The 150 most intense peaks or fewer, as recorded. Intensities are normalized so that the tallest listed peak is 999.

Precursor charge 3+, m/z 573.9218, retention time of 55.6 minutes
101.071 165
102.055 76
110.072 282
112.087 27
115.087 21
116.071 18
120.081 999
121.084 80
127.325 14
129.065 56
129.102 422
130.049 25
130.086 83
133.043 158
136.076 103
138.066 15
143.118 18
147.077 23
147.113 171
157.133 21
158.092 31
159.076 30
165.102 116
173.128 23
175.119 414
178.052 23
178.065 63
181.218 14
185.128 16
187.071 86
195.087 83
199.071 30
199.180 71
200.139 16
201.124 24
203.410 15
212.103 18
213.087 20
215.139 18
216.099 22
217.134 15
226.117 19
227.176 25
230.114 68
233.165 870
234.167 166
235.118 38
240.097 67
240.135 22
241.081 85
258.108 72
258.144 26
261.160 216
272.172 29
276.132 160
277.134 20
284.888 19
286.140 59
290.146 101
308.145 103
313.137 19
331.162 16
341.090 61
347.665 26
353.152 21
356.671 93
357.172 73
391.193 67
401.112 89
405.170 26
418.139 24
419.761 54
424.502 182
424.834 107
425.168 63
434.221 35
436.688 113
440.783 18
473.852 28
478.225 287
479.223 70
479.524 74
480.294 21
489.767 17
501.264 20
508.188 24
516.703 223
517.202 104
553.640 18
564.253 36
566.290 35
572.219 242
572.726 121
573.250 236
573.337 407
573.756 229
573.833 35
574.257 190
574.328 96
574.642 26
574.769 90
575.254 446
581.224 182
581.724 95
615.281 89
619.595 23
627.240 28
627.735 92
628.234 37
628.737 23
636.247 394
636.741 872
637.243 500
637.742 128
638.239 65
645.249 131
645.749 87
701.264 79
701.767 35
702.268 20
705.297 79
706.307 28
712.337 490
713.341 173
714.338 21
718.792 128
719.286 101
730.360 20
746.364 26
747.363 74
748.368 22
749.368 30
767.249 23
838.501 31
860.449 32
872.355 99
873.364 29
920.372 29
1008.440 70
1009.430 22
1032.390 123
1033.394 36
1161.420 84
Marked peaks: 175.119 [y1 +R] | 290.146 [y2 +D] | 391.193 [y3 +T] | 478.225 [y4 +S] | 615.281 [y5 +H] | 308.145 [y5^2] | 712.337 [y6 +P] | 356.671 [y6^2] | 872.355 [y7 +C(+57.02)] | 436.688 [y7^2] | 1032.390 [y8 +C(+57.02)] | 516.703 [y8^2] | 581.224 [y9^2 +E] | 645.249 [y10^2 +Q] | 718.792 [y11^2 +F] | 479.524 [y11^3] | 1008.440 [b7] | 158.092 [y1-NH3] | 347.665 [y6-H2O^2] | 508.188 [y8-NH3^2] | 572.219 [y9-H2O^2] | 636.247 [y10-H2O^2] | 636.741 [y10-NH3^2] | 143.118 [a1] | 230.114 [internal QE-CO] | 233.165 [internal LF-CO] | 235.118 [internal PH] | 240.097 [internal QE-H2O] | 258.108 [internal QE] | 261.160 [internal LF] | 276.132 [internal FQ] | 418.139 [internal QEC(+57.02)] | 101.071 [imm Q] | 102.055 [imm E] | 110.072 [imm H] | 112.087 [imm R-NH3] | 120.081 [imm F] | 133.043 [imm C(cam)] | 121.084 [imm F M+1] | 234.167 [internal LF-CO M+1] | 277.134 [internal FQ M+1] | 357.172 [y6^2 M+1] | 517.202 [y8^2 M+1] | 572.726 [y9-H2O^2 M+1] | 581.724 [y9^2 M+1] | 637.243 [y10-NH3^2 M+1] | 637.742 [y10-NH3^2 M+2] | 638.239 [y10-NH3^2 M+3] | 645.749 [y10^2 M+1] | 713.341 [y6 M+1] | 873.364 [y7 M+1] | 1033.394 [y8 M+1]
Candidate: (+42.01)-KLFQEC(+57.02)C(+57.02)PHSTDR, probability 0.80 / K(+42.01)LFQEC(+57.02)C(+57.02)PHSTDR, probability 0.10
Positional isomers that this scan does not fully resolve.
Protein: Heterogeneous nuclear ribonucleoprotein K (HNRNPK, P61978) | Position in protein: 179-191 | Taxon: Homo sapiens | Neutral mass: 1718.744 Da

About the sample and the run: The sample is from Homo sapiens. Recorded for this sample: strain: primary erythroid progenitor (CFU-E) cells; material: whole cell lysate; clinical group: healthy donor; treatment: unstimulated, growth factor deprived; method: label-free LC-MS/MS, Q Exactive. Peptide fragmentation: HCD.